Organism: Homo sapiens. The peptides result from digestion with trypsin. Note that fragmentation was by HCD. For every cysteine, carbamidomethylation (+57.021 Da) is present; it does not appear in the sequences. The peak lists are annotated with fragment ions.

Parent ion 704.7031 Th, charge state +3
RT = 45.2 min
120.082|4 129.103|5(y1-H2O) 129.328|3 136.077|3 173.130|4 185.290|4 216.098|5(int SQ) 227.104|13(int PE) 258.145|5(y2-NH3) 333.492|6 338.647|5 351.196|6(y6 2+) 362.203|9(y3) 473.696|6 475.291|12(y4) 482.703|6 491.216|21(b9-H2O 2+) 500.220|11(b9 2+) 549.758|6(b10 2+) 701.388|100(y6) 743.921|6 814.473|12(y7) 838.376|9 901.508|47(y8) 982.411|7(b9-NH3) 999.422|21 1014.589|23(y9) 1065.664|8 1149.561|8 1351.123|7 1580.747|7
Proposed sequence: QM(+15.99)HQINSSGVLSLPELSQK
Assignment confidence: fairly confident
Other possibilities: none close
Modified residues: oxidation on M2 | Chemical formula: C89H150N26O31S | Precursor error: +9.2 ppm | Intensity explained: 72% | Bond coverage: 7 of 18 | Source protein: Centromere protein Q (CENPQ, Q7L2Z9) | Location: 199-217 | Observed mass: 2111.087 Da